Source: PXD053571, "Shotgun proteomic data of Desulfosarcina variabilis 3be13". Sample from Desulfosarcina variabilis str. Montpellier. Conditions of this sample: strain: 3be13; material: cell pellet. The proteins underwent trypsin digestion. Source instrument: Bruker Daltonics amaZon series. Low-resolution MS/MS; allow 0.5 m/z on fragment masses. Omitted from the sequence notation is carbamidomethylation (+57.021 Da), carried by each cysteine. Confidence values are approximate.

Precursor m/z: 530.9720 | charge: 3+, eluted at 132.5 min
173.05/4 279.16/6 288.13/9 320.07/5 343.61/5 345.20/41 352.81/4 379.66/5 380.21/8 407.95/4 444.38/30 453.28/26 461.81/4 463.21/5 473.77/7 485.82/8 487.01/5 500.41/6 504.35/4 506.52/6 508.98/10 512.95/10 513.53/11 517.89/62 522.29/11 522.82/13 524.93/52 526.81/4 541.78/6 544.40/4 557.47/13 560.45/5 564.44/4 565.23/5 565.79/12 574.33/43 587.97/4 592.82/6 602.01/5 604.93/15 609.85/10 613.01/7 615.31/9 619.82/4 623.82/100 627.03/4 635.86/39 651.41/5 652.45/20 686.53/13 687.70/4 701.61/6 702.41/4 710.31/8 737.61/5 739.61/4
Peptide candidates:
- GIIHVGDNVEIVGIR, probability 90%
Modifications: none; Precursor mass error: +3.3 ppm; Bond coverage: 5 of 14; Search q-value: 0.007; Order taken from the database: G1-V9, I14-R15
Fragment ions:
* 288.13 = y2
* 345.20 = y3
* 444.38 = y4
* 557.47 = y5
* 686.53 = y6
* 453.28 = b9++
* 517.89 = b10++
* 574.33 = b11++
* 623.82 = b12++
* 652.45 = b13++
* 508.98 = b10-H2O++
* 524.93 = p-H2O+++
* 687.70 = y6 iso1